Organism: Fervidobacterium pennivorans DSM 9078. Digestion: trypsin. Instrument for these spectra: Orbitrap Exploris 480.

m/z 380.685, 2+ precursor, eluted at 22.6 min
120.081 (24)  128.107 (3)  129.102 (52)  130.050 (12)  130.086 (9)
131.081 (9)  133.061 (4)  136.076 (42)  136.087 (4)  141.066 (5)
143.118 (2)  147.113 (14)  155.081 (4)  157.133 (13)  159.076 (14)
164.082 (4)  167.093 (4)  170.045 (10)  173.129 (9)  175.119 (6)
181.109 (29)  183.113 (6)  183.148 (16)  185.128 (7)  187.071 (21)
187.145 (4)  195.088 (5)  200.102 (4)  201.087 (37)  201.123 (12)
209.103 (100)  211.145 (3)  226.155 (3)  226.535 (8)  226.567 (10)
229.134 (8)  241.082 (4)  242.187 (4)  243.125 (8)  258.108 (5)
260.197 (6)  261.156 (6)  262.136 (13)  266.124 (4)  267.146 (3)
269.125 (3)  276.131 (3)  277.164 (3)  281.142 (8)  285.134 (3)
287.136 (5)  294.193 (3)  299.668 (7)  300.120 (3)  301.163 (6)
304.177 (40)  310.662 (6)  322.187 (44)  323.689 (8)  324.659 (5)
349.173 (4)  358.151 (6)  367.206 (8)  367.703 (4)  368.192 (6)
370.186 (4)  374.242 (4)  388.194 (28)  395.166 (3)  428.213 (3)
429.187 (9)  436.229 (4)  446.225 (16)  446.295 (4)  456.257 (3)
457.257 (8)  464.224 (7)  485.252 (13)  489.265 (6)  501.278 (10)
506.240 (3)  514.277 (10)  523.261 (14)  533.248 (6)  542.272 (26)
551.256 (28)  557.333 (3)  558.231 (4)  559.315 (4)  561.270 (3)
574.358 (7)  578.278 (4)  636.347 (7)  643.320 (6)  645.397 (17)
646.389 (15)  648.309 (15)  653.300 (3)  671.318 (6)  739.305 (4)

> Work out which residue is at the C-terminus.
That is alanine (A).

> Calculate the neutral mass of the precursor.
Using (m/z − 1.00728) × 2, the mass is 759.355 Da.

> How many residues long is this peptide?
7 residues long.

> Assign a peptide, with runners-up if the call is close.
1) HALYGEA	fairly confident

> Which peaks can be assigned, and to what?
136.076  imm Y
181.109  a2
201.087  y2-H2O
209.103  b2
258.108  y3-H2O
294.193  a3
304.177  b3-H2O
322.187  b3
457.257  a4
485.252  b4
514.277  a5
542.272  b5
643.320  a6
653.300  b6-H2O
671.318  b6